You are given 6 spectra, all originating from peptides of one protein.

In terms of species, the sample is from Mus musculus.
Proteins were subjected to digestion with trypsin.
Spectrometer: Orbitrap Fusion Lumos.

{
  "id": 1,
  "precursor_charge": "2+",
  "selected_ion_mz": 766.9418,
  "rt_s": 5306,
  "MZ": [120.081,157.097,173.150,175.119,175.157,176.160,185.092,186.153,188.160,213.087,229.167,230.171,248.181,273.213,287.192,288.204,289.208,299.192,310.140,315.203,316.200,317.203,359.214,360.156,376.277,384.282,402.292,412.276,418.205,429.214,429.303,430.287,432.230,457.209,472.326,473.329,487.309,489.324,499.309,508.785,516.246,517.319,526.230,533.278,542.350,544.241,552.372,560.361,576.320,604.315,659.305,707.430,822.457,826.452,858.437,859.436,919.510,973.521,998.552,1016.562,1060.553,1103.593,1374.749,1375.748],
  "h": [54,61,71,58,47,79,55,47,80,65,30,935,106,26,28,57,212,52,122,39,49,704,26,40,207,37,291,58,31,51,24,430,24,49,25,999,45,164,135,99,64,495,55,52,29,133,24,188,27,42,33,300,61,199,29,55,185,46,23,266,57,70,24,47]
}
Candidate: (+229.16)-SISPPDFSPK(+229.16)
Estimated probability: 99%
Annotated peaks: imm. F at 120.081, SP-CO internal at 157.097, SP internal at 185.092, PD internal at 213.087, whole tag at 230.171, a1 at 289.208, PPD internal at 310.140, b1 at 317.203, PDF internal at 360.156, y1 at 376.277, a2 at 402.292, b2-H2O at 412.276, b2 at 430.287, PPDF internal at 457.209, y2 at 473.329, a3 at 489.324, b3-H2O at 499.309, y7^2 at 508.785, b3 at 517.319, y3-H2O at 542.350, PPDFS internal at 544.241, y3 at 560.361, y4 at 707.430, y5 at 822.457, b6 at 826.452, y6 at 919.510, b7 at 973.521, y7-H2O at 998.552, y7 at 1016.562, b8 at 1060.553, y8 at 1103.593

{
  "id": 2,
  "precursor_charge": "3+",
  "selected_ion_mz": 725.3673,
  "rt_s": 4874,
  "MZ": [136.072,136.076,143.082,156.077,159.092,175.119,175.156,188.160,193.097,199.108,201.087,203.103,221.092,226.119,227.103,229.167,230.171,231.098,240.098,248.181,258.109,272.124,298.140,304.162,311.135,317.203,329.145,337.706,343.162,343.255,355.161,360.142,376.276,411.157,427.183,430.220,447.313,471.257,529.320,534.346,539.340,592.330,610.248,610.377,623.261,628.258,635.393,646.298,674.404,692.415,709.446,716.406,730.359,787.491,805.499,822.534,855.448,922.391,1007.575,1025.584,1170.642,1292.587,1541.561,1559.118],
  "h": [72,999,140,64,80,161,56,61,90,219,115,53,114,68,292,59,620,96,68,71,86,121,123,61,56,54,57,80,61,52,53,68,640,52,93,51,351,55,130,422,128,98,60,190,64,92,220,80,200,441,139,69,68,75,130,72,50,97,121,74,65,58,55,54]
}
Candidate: AAEAGVTEEQYGYLGTSAK(+229.16)
Estimated probability: 99%
Annotated peaks: imm. Y at 136.076, b2 at 143.082, YG-CO internal at 193.097, AE internal at 201.087, TE-CO internal at 203.103, YG internal at 221.092, whole tag at 230.171, TE internal at 231.098, EQ-H2O internal at 240.098, EQ internal at 258.109, b3 at 272.124, AEAG internal at 329.145, y5-H2O^2 at 337.706, b4 at 343.162, TEE internal at 360.142, y1 at 376.276, y2 at 447.313, y3 at 534.346, y4 at 635.393, y5-H2O at 674.404, y5 at 692.415, y6-H2O at 787.491, y6 at 805.499, y8-H2O at 1007.575, y8 at 1025.584, y9-H2O at 1170.642

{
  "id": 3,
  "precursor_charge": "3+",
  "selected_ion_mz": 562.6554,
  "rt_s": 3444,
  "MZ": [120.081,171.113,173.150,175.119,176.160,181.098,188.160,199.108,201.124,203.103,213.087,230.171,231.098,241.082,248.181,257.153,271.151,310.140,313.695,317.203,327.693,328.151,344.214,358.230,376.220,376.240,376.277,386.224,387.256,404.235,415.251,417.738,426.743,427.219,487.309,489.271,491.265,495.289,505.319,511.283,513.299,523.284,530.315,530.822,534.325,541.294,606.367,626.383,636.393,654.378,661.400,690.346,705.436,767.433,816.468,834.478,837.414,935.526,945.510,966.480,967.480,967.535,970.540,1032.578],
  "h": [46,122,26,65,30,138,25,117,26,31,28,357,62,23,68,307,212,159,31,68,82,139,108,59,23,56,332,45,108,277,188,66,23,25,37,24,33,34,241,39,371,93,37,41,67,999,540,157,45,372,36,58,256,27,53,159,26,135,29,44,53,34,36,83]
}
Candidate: (+229.16)-SSHLPTEVTEK(+229.16)
Estimated probability: 99%
Annotated peaks: PT-CO internal at 171.113, PT-H2O internal at 181.098, PT internal at 199.108, VT internal at 201.124, TE-CO internal at 203.103, TE-H2O internal at 213.087, whole tag at 230.171, TE internal at 231.098, b3^2 at 271.151, PTE-H2O internal at 310.140, b1 at 317.203, b4^2 at 327.693, PTE internal at 328.151, y4-H2O^2 at 344.214, b5^2 at 376.220, a2 at 376.240, y1 at 376.277, b2-H2O at 386.224, b2 at 404.235, b6^2 at 426.743, PTEV internal at 427.219, y2-H2O at 487.309, b7^2 at 491.265, y2 at 505.319, a3 at 513.299, b3-H2O at 523.284, b3 at 541.294, y3 at 606.367, a4 at 626.383, b4 at 654.378, y4 at 705.436, y5-H2O at 816.468, y5 at 834.478, y6 at 935.526, y7 at 1032.578

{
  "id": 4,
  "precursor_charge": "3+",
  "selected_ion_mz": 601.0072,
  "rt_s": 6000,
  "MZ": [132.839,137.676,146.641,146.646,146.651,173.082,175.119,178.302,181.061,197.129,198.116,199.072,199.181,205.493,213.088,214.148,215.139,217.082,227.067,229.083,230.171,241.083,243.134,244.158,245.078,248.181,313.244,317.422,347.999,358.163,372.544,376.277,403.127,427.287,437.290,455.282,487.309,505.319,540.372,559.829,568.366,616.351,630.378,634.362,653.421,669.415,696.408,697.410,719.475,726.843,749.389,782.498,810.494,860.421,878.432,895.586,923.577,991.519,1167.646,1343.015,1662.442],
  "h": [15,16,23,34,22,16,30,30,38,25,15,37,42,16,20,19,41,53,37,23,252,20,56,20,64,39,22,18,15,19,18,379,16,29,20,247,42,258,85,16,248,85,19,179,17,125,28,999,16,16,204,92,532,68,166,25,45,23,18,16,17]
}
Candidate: (+229.16)-PQLELIEDEEK(+229.16)
Estimated probability: 99%
Annotated peaks: LE-CO internal at 215.139, ED-CO internal at 217.082, ED-H2O internal at 227.067, whole tag at 230.171, LE internal at 243.134, y2-H2O^2 at 244.158, ED internal at 245.078, IED internal at 358.163, y1 at 376.277, a2 at 427.287, b2 at 455.282, y2-H2O at 487.309, y2 at 505.319, a3 at 540.372, b3 at 568.366, y3-H2O at 616.351, y3 at 634.362, a4 at 669.415, b4 at 697.410, y4 at 749.389, a5 at 782.498, b5 at 810.494, y5-H2O at 860.421, y5 at 878.432, a6 at 895.586, b6 at 923.577, y6 at 991.519, b8 at 1167.646

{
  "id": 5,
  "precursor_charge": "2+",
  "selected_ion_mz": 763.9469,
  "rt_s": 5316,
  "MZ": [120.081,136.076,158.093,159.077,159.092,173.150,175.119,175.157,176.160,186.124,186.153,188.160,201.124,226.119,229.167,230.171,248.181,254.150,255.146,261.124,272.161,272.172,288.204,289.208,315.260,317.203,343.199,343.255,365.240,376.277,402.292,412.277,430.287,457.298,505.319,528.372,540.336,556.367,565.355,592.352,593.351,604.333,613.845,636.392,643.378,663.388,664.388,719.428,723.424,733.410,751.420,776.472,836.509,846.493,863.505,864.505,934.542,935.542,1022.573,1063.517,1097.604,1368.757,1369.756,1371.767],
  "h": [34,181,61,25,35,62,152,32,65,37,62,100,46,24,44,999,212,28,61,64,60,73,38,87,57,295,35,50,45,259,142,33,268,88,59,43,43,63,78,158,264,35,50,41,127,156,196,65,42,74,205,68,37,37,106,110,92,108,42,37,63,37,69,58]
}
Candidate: (+229.16)-SLYASLASEK(+229.16)
Estimated probability: 99%
Annotated peaks: imm. Y at 136.076, AS internal at 159.077, SL internal at 201.124, whole tag at 230.171, ASL-H2O internal at 254.150, ASL internal at 272.161, a1 at 289.208, b1 at 317.203, ASLA internal at 343.199, y1 at 376.277, a2 at 402.292, b2-H2O at 412.277, b2 at 430.287, y2 at 505.319, a3 at 565.355, y3 at 592.352, b3 at 593.351, a4 at 636.392, y4 at 663.388, b4 at 664.388, a5 at 723.424, b5-H2O at 733.410, b5 at 751.420, y5 at 776.472, a6 at 836.509, b6-H2O at 846.493, y6 at 863.505, b6 at 864.505, y7 at 934.542, b7 at 935.542, b8 at 1022.573, y8 at 1097.604

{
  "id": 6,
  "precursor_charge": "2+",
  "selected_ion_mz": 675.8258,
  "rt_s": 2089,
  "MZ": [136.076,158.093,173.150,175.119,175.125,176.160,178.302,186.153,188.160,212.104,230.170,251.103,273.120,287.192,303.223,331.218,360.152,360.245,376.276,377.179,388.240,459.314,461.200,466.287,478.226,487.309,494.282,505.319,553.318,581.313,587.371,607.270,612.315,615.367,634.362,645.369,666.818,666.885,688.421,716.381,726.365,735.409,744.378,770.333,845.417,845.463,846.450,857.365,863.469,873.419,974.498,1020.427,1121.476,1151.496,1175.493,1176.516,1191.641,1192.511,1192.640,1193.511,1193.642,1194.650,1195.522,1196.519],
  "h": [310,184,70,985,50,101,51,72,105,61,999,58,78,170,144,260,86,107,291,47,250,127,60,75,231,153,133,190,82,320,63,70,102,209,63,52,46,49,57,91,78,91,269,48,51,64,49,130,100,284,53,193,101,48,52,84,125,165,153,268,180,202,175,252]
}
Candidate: (+229.16)-TYSYETSDR
Estimated probability: 99%
Annotated peaks: imm. Y at 136.076, y1-NH3 at 158.093, y1 at 175.119, whole tag at 230.170, YS internal at 251.103, y2-NH3 at 273.120, a1 at 303.223, b1 at 331.218, y3-NH3 at 360.152, y3 at 377.179, y4-NH3 at 461.200, a2 at 466.287, y4 at 478.226, b2 at 494.282, a3 at 553.318, b3 at 581.313, y5 at 607.270, precursor-H2O^2 at 666.818, a4 at 716.381, b4-H2O at 726.365, b4 at 744.378, y6 at 770.333, y7 at 857.365, b5 at 873.419, y8 at 1020.427

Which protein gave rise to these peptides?
Microtubule-associated protein 1B (Map1b, P14873).